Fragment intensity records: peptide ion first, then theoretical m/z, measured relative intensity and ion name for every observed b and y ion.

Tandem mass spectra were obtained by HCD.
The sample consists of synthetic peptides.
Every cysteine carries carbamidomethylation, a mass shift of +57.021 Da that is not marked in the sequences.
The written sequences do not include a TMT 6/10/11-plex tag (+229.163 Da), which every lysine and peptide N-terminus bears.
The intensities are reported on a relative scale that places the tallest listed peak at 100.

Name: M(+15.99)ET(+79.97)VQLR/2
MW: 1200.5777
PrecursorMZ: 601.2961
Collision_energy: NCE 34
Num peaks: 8
175.119 68 y1+
288.203 31 y2+
377.206 11 b1+
416.262 33 y3+
506.248 12 b2+
515.330 100 y4+
914.389 9 b5+
1027.473 4 b6+

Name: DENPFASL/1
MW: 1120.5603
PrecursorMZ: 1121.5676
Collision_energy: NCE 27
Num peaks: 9
345.197 16 b1+
474.240 30 b2+
534.292 13 y5+
588.283 100 b3+
648.335 3 y6+
685.335 15 b4+
832.404 46 b5+
903.441 77 b6+
990.473 36 b7+

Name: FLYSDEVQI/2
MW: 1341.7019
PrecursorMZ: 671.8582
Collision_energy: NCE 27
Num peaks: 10
132.102 2 y1+
260.160 36 y2+
359.229 3 y3+
490.323 6 b2+
653.386 18 b3+
740.418 9 b4+
855.445 23 b5+
984.488 100 b6+
1083.556 66 b7+
1211.615 6 b8+

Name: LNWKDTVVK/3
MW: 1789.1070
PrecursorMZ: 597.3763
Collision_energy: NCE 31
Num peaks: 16
343.254 12 b1+
376.276 13 y1+
457.297 5 b2+
475.344 18 y2+
500.821 14 b4++
558.334 100 b5++
574.376 10 y6++
608.858 16 b6++
643.377 3 b3+
658.392 16 b7++
667.416 9 y7++
675.460 45 y4+
707.927 14 b8++
724.437 38 y8++
790.487 9 y5+
1115.661 2 b5+

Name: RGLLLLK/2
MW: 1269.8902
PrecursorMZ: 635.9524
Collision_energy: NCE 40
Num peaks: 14
335.234 2 b4++
376.276 100 y1+
386.271 57 b1+
391.776 4 b5++
443.293 11 b2+
489.360 48 y2+
556.377 10 b3+
602.444 36 y3+
669.461 16 b4+
715.528 25 y4+
782.545 29 b5+
828.612 10 y5+
885.633 65 y6+
895.629 32 b6+

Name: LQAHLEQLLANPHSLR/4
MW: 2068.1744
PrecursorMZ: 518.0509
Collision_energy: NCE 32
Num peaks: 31
175.119 5 y1+
256.651 13 y4++
288.203 4 y2+
305.177 49 y5++
340.208 45 b4++
362.198 5 y6++
375.235 31 y3+
396.750 13 b5++
397.717 5 y7++
454.259 5 y8++
461.271 27 b6++
471.313 7 b2+
509.951 2 y13+++
510.801 5 y9++
512.294 24 y4+
525.301 100 b7++
542.350 25 b3+
574.830 4 y10++
581.843 89 b8++
609.347 56 y5+
638.385 27 b9++
673.903 20 b10++
679.409 15 b4+
695.894 4 y12++
723.390 16 y6+
730.925 9 b11++
792.493 2 b5+
794.427 20 y7+
907.511 9 y8+
921.536 2 b6+
1020.595 4 y9+

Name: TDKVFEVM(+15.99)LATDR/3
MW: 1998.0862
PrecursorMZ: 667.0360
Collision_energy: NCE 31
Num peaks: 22
175.119 100 y1+
331.218 3 b1+
391.194 2 y3+
402.255 25 b3++
446.245 44 b2+
451.789 37 b4++
462.231 10 y4+
525.323 39 b5++
575.315 13 y5+
589.845 76 b6++
639.379 74 b7++
712.897 50 b8++
722.350 8 y6+
769.439 25 b9++
777.432 41 y11++
804.957 24 b10++
821.419 11 y7+
834.945 9 y12++
855.481 9 b11++
912.995 84 b12++
950.461 9 y8+
1097.530 7 y9+

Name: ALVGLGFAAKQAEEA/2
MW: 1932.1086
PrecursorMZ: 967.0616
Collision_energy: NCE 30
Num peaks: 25
301.207 61 b1+
414.291 92 b2+
513.360 100 b3+
547.236 3 y5+
570.381 48 b4+
683.465 54 b5+
693.947 41 b10++
740.487 24 b6+
757.977 58 b11++
760.420 1 y13++
793.495 47 b12++
858.016 92 b13++
887.555 21 b7+
904.494 26 y6+
922.538 91 b14++
975.531 28 y7+
1029.629 13 b9+
1046.568 22 y8+
1193.636 12 y9+
1250.658 40 y10+
1363.742 10 y11+
1386.887 2 b10+
1420.763 45 y12+
1519.832 20 y13+
1632.916 10 y14+

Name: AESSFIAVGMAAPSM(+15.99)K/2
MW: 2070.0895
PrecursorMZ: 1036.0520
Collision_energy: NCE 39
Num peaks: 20
301.207 27 b1+
376.276 35 y1+
430.250 45 b2+
517.282 30 b3+
523.311 3 y2+
604.314 59 b4+
707.396 29 y4+
751.382 100 b5+
778.433 8 y5+
849.470 3 y6+
864.466 77 b6+
935.504 80 b7+
980.511 3 y7+
1034.572 38 b8+
1037.532 8 y8+
1091.593 26 b9+
1207.638 3 y10+
1222.634 12 b10+
1293.671 14 b11+
1364.708 9 b12+

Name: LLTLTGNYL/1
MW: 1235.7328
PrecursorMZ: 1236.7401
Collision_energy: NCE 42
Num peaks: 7
343.254 100 b1+
456.338 63 b2+
557.386 43 b3+
670.470 8 b4+
771.518 3 b5+
828.539 2 b6+
942.582 1 b7+

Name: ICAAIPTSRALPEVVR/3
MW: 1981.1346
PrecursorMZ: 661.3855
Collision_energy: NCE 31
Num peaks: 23
175.119 74 y1+
343.254 26 b1+
373.256 35 y3+
503.285 7 b2+
513.806 6 y9++
574.322 14 b3+
599.351 23 y5+
600.342 27 b9++
612.857 10 y11++
635.861 5 b10++
645.359 51 b4+
692.403 19 b11++
704.917 7 y13++
712.435 14 y6+
740.436 12 y14++
740.929 10 b12++
758.443 64 b5+
783.472 25 y7+
805.450 100 b13++
820.451 75 y15++
854.984 70 b14++
855.496 47 b6+
904.519 73 b15++

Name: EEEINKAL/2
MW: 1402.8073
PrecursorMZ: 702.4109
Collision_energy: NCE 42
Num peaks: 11
359.213 42 b1+
488.255 46 b2+
560.397 23 y3+
601.345 40 b6++
617.298 100 b3+
636.864 16 b7++
674.440 40 y4+
730.382 45 b4+
787.524 22 y5+
844.425 32 b5+
916.567 10 y6+

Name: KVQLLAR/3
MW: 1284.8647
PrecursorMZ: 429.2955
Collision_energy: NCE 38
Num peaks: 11
175.119 100 y1+
246.156 6 y2+
294.218 47 b1++
343.752 16 b2++
359.240 11 y3+
407.781 69 b3++
464.323 49 b4++
520.865 24 b5++
587.428 5 b1+
600.383 9 y5+
699.451 11 y6+

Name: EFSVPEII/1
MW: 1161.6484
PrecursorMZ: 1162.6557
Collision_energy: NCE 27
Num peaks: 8
359.213 4 b1+
471.281 5 y4+
506.281 7 b2+
593.313 25 b3+
692.382 100 b4+
789.434 2 b5+
918.477 13 b6+
1031.561 20 b7+